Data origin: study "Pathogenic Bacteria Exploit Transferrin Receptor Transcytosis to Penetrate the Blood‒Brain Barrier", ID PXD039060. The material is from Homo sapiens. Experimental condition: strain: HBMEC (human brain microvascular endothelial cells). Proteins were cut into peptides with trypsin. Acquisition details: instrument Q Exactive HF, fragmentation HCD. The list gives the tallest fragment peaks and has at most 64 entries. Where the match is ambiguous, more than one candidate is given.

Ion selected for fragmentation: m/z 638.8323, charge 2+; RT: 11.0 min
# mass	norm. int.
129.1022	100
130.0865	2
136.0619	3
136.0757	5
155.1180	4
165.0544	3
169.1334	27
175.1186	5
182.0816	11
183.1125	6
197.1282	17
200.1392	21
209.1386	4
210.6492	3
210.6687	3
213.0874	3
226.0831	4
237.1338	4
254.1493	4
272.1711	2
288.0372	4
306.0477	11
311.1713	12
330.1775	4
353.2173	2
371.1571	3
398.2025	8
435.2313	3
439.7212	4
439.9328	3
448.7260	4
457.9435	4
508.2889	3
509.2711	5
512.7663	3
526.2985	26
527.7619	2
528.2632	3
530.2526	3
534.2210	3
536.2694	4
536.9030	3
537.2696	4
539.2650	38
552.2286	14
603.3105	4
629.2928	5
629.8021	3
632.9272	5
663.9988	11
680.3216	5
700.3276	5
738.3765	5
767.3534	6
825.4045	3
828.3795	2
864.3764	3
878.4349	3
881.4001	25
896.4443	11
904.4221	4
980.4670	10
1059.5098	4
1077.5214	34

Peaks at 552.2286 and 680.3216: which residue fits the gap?
The spacing of 128.0930 matches lysine (K), whose residue mass is 128.0950.

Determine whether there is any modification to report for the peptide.
None.

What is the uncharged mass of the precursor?
From (m/z − 1.00728) × 2 we get 1275.650 Da.

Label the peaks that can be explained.
182.0816 (y1), 552.2286 (y5), 680.3216 (y6), 767.3534 (y7), 881.4001 (y8), 980.4670 (y9), 1077.5214 (y10), 539.2650 (y10^2+), 603.3105 (y11^2+), 200.1392 (b2), 534.2210 (y5-H2O), 864.3764 (y8-NH3), 1059.5098 (y10-H2O), 530.2526 (y10-H2O^2+), 183.1125 (b2-NH3), 311.1713 (int(PVN)), 330.1775 (int(NSK)), 371.1571 (int(PDSA)), 398.2025 (int(PVNS)), 526.2985 (int(PVNSK)), 136.0757 (imm. Y)

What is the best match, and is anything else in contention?
AKPVNSKPDSAY (almost certain)

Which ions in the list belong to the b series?
b2.